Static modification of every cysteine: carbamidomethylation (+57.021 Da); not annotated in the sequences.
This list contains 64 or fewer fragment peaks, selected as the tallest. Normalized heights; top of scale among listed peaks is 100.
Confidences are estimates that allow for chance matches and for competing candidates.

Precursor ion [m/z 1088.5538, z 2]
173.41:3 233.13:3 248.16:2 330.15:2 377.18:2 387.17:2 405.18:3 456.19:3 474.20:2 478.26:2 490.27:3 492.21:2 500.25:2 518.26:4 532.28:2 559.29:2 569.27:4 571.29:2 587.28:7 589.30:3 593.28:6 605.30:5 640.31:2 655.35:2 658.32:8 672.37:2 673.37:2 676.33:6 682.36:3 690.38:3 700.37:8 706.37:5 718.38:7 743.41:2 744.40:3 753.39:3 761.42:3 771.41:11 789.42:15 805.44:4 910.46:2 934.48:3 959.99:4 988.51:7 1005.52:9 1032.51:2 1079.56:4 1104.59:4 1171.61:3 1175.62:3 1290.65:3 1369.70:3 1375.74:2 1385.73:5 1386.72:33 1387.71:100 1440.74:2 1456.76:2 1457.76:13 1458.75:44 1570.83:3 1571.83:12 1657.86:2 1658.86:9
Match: LSGPYSLAPN[Deamidated]AVAEVIDTQ[Deamidated]TK
Reliability: high
Other possibilities: none close
Molecular formula: C96H154N22O35; Monoisotopic mass: 2175.0947 Da; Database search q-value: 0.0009; Source protein: Uncharacterized protein (FEAC_09450, A0A0D8FVC6); Location: 115-135; Precursor neutral mass: 2175.093 Da; Order not fixed by the main ion series: L1-S2, P4-Y5, T18-Q19, T20-K21
Fragment matches: 248.16 = y2, 405.18 = int. SGPY, 478.26 = y4, 490.27 = a5, 500.25 = b5-H2O, 518.26 = b5, 532.28 = int. PYSLA, 587.28 = b6-H2O, 593.28 = y5, 605.30 = b6, 690.38 = a7, 700.37 = b7-H2O, 706.37 = y6, 718.38 = b7, 761.42 = a8, 771.41 = b8-H2O, 789.42 = b8, 805.44 = y7, 934.48 = y8, 959.99 = y18^2+, 988.51 = y19^2+, 1005.52 = y9, 1079.56 = p-H2O^2+, 1104.59 = y10, 1171.61 = b12, 1175.62 = y11, 1290.65 = y12, 1369.70 = y13-H2O, 1387.71 = y13, 1440.74 = y14-H2O, 1458.75 = y14, 1571.83 = y15, 1658.86 = y16

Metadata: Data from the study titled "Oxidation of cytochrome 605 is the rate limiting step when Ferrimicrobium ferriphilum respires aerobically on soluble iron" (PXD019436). Organism(s): Ferrimicrobium acidiphilum DSM 19497. Recorded for this sample: strain: DSM 19497; material: cells. Proteins were cut into peptides with trypsin. For these measurements the instrument was Orbitrap Fusion and fragmentation was done by HCD.